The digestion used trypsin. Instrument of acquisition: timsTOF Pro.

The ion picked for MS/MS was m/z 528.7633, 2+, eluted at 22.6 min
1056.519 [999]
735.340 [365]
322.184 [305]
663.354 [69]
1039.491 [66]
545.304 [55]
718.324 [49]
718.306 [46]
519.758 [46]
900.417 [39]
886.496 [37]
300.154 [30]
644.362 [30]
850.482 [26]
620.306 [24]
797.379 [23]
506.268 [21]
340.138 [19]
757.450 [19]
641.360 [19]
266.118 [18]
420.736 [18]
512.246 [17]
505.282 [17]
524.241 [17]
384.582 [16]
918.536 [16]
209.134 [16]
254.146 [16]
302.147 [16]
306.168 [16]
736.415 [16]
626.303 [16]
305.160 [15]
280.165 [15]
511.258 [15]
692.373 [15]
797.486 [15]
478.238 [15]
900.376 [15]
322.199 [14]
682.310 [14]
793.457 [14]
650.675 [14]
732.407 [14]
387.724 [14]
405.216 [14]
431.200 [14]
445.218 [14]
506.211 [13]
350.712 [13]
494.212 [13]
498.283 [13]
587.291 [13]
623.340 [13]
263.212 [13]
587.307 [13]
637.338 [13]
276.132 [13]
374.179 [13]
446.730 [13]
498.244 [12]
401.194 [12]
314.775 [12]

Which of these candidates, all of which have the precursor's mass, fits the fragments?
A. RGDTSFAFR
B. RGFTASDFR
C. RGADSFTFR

Selected: B, RGFTASDFR. Per candidate, the matched b and y ions number 3 for A, 5 for B and 3 for C.

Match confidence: 95%
Annotated peaks:
322.18 → y2
524.24 → y4
900.42 → y8
620.31 → b6
735.34 → b7
305.16 → y2-17
445.22 → b4-17
302.15 → b6-17^2
718.32 → b7-17
519.76 → prec-18^2
1056.52 → prec